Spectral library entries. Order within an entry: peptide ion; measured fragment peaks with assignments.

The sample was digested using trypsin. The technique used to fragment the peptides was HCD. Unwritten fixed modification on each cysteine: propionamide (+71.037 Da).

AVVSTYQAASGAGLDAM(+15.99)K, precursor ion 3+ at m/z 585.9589
122.081   594;
129.066   873;
129.102   3181 y1-H2O+;
130.087   986 y1-NH3+;
136.075   3149 imm(Y);
141.102   686;
143.118   4744 a2+;
147.113   1598 y1+;
155.081   602;
169.097   782;
169.133   879;
171.113   2844 b2+;
173.128   704;
175.119   2328;
185.128   681;
186.124   681;
187.144   10000;
197.129   637;
201.124   1094;
215.139   3098;
217.136   1013;
229.117   676;
233.149   676;
234.145   1296;
244.166   837;
250.117   1127;
292.129   1014;
328.150   1143;
365.184   799 y3+;
397.206   887;
403.229   719;
480.210   1107 y4+;
498.256   1459;
521.274   906;
522.268   823;
593.299   561 y5+;
597.324   843;
650.317   1895 y6+;
697.390   790;
714.383   839;
721.353   731 y7+;
744.399   2230;
757.418   709;
773.409   905;
778.375   807 y8+;
780.364   1035;
801.403   1378;
826.442   1511;
827.434   706;
843.463   754;
865.415   1379 y9+;
872.424   1926;
873.405   808;
893.441   572;
936.449   692 y10+;
937.465   638;
943.482   715 y11-CH4SO+;
954.474   717;
955.478   3357;
958.485   710;
1001.463   559;
1007.484   657 y11+;
1057.516   608;
1072.496   610
Probability: 0.99

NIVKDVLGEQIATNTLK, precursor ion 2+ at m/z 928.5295
129.102   3877 y1-H2O+;
130.086   651 y1-NH3+;
136.075   674;
147.113   1276 y1+;
155.118   548;
175.119   683;
181.061   859;
200.139   8115 a2+;
216.099   801 internal-TN;
226.118   518;
228.134   10000 b2+;
228.170   2461 internal-VK;
244.128   551 internal-KD;
260.197   867 y2+;
262.086   2961;
325.186   499;
327.202   4470 b3+;
343.196   1465 internal-VKD;
361.243   961 y3+;
371.191   605 internal-EQI;
375.169   560;
456.280   1445 internal-IVKD;
475.287   1370 y4+;
501.277   1067;
553.300   581 b5-NH3+;
555.351   875;
570.324   3330 b5+;
576.336   2135 y5+;
641.400   889 a6+;
642.336   583;
647.370   2578 y6+;
669.393   2751 b6+;
738.388   1974;
746.374   550;
760.456   1343 y7+;
765.442   1387;
765.927   1106;
782.479   1515 b7+;
802.388   1960;
814.957   928 y15++;
815.468   883;
871.487   524 y8-NH3+;
888.515   1343 y8+;
917.414   800;
919.505   541;
924.442   652;
988.456   698;
1017.554   1151 y9+;
1057.549   568 y10-NH3+;
1059.500   708;
1074.578   7627 y10+;
1082.519   849;
1096.602   801 b10+;
1146.534   803;
1181.584   544;
1187.664   5601 y11+;
1209.676   677 b11+;
1280.699   553;
1286.734   2380 y12+;
1383.732   695 y13-H2O+;
1401.757   5078 y13+;
1529.858   3010 y14+;
1531.832   663;
1628.924   1014 y15+
Probability: 0.99

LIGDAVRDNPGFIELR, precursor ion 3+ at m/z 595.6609
129.102   3521;
130.065   1136;
130.086   984;
132.081   682;
136.076   7119;
138.055   956;
143.117   1137;
147.112   1456;
158.093   385 y1-NH3+;
159.077   528;
159.091   4890;
170.060   456;
171.113   1248;
173.128   519;
175.118   2021 y1+;
187.087   472;
197.128   367;
199.180   10000 a2+;
199.201   549;
200.139   687;
201.123   1245;
207.112   646;
218.150   2969;
227.175   1615 b2+;
233.091   1199;
240.133   410;
243.133   400;
244.091   386 internal-GDA;
251.102   1243;
272.173   632;
279.097   959;
288.202   3306 y2+;
301.246   637;
329.182   920;
331.139   687;
347.191   605;
417.248   443 y3+;
444.253   944;
517.297   2771;
530.328   475 y4+;
574.234   412;
576.179   971;
614.283   392;
644.370   724;
677.392   741 y5+;
689.263   1056;
693.879   1390 y12++;
698.435   375;
703.376   1245;
734.416   756 y6+;
745.422   693;
746.398   762;
779.901   6309 y14++;
831.471   1142 y7+;
836.449   617 y15++;
836.940   544;
859.485   406;
945.504   671 y8+;
967.347   875;
1029.482   455;
1060.523   414 y9+;
1142.552   437;
1271.590   952;
1385.689   429
Probability: 0.99

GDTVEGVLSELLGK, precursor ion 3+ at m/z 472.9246
101.071   927;
102.055   850 imm(E);
120.081   1137;
127.050   3948;
129.102   3748 y1-H2O+;
130.086   1050 y1-NH3+;
145.061   1207 a2+;
147.112   2156 y1+;
169.133   1659;
171.076   596;
173.055   1886 b2+;
173.128   4431 internal-TV-CO;
175.119   848;
183.113   967 internal-TV-H2O;
186.124   1104 y2-H2O+;
187.070   648 internal-EG;
189.087   887 internal-DT-CO;
197.128   923;
199.180   512;
201.123   3169 internal-TV;
204.134   6074 y2+;
217.082   2891 internal-DT;
229.119   1107 internal-VE;
240.135   522;
256.092   1117 b3-H2O+;
268.127   489 internal-VEG-H2O;
274.103   1075 b3+;
286.140   1135 internal-VEG;
298.140   514;
301.274   499;
312.154   923 internal-TVE-H2O;
317.218   4016 y3+;
327.165   1549;
330.165   3806 internal-TVE;
355.161   1232 b4-H2O+;
360.156   696;
373.173   506 b4+;
381.214   604;
387.187   754 internal-TVEG;
409.211   544;
430.301   3489 y4+;
440.181   497;
442.156   551;
443.249   881 internal-LSEL;
468.250   522;
484.204   652 b5-H2O+;
523.212   492;
541.226   1975 b6-H2O+;
541.335   800 y5-H2O+;
559.234   850 b6+;
559.344   2664 y5+;
593.333   675;
603.365   488;
612.299   936;
628.368   895 y6-H2O+;
640.290   2067 b7-H2O+;
646.376   10000 y6+;
658.305   495 b7+;
741.451   494 y7-H2O+;
750.429   1461;
759.462   4148 y7+;
849.490   558;
915.555   757 y9+;
1044.600   765 y10+
Probability: 0.99

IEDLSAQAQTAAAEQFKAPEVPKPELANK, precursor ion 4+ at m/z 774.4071
214.773   1288;
215.138   5225 a2+;
226.082   881;
226.155   1121 internal-PK;
227.103   776 internal-PE;
229.118   1376 internal-DL;
230.114   768 internal-QT;
240.134   925;
243.133   4460 b2+;
245.075   1617 internal-ED;
260.196   1025;
271.139   779 internal-AQA;
287.135   1671 internal-SAQ;
298.139   1191 internal-APE;
299.171   725 internal-LAN;
316.150   1107 internal-DLS;
327.168   837;
354.137   728;
358.161   10000 b3+;
369.177   1150;
411.161   2087;
427.182   1174;
443.247   1403;
445.195   742 internal-EDLS;
445.276   872 y4+;
498.221   1083;
524.247   900;
553.266   717;
563.291   1382;
671.372   3286 y6+;
678.316   917;
696.354   1915;
746.385   1193;
750.410   717;
779.369   2722;
824.405   1199;
878.467   835;
892.449   3499;
896.523   4277 y8+;
918.466   754;
948.504   925 y17++;
984.026   1313 y18++;
994.508   2876 y28+++;
1005.535   3008;
1006.534   4136;
1019.549   1508 y19++;
1046.515   895;
1065.539   1356;
1070.078   1797 y20++;
1117.558   1005;
1118.583   814;
1119.601   739;
1126.595   878;
1134.103   720 y21++;
1134.596   1229 y21++ isotope;
1152.583   3325;
1169.611   1783 y22++;
1175.621   1294;
1176.646   2319;
1221.682   4983 y11+;
1223.631   1940;
1292.725   2462 y12+;
1293.705   1390;
1420.794   792
Probability: 0.98